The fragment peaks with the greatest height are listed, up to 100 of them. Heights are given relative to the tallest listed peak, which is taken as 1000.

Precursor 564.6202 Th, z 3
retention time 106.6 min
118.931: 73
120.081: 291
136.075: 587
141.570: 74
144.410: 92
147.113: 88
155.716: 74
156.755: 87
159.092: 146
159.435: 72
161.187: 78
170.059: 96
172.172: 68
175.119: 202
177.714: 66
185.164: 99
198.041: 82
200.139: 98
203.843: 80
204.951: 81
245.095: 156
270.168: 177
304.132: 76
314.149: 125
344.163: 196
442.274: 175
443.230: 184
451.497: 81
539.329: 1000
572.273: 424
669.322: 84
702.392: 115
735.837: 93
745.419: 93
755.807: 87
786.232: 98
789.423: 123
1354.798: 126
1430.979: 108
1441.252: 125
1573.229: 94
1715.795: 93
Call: PM[+15.9949]VVEPFSSYPPLGR (75%) or P[+15.9949]MVVEPFSSYPPLGR (25%)
Localization is not certain.
Observed mass: 1690.839 Da
Interpreted peaks (top candidate):
539.33	y5
136.08	Imm-Y
572.27	b5
120.08	Imm-F
175.12	y1
344.16	b3
443.23	b4
270.17	y5^2+
442.27	y4
245.10	b2
789.42	y7
702.39	y6
669.32	b6

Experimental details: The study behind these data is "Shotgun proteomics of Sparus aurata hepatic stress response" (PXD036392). Taxon: Sparus aurata. Recorded for this sample: material: liver; trial: overcrowding; time: 54 days. Protease for the digest: trypsin. The mass spectrometer used for acquisition was Q Exactive.